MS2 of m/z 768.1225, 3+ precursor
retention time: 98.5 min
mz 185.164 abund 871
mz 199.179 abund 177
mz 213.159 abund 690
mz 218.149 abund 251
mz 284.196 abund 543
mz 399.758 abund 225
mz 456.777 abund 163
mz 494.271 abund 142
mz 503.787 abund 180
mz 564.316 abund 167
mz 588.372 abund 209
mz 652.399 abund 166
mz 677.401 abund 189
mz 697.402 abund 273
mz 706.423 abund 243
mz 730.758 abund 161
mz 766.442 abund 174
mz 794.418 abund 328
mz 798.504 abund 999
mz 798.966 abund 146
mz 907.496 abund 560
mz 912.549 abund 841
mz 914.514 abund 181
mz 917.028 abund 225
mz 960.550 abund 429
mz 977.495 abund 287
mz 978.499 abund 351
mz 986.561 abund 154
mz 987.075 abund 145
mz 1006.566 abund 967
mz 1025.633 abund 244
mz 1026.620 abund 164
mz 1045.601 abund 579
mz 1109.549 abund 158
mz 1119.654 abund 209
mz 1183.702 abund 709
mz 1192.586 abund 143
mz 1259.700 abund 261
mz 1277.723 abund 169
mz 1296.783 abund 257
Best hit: IVAVSHVSNVLGTINPIKEIAK
Posterior probability: 0.99
Mods: none
Monoisotopic mass: 2301.3420 Da
Share of listed intensity explained: 79%
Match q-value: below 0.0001
Source protein: Cysteine desulfurase (BATR1942_14260, A0ABM5M154)
Position in protein: 165-186
Observed mass: 2301.346 Da
Order not fixed by the main ion series: I1-V2, H6-V7, S8-N9, G12-T13, P16-I17, K18-E19, A21-K22
Assigned peaks: 798.504 [y7] | 1006.566 [b10] | 185.164 [a2] | 912.549 [y8] | 1183.702 [y11] | 213.159 [b2] | 1045.601 [y20^2] | 907.496 [b9] | 284.196 [b3] | 960.550 [y18^2] | 697.402 [y20^3] | 1259.700 [b13-H2O] | 1296.783 [y12] | 218.149 [y2] | 1025.633 [y9] | 706.423 [b7] | 399.758 [y7^2] | 917.028 [y17^2] | 588.372 [y5] | 1119.654 [b11] | 503.787 [b10^2] | 1277.723 [b13] | 652.399 [int PIKEIA] | 456.777 [y8^2] | 986.561 [b19^2] | 798.966 [y15^2]

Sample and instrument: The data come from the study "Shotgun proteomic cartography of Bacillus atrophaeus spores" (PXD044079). The sample derives from Bacillus atrophaeus ATCC 9372. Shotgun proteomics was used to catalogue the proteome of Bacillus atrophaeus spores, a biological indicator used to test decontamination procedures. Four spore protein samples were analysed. Conditions of this sample: strain: ATCC 9372; material: spores; extract: SDS-PAGE single band, trypsin digest. Protease: trypsin. Instrument | Q Exactive HF.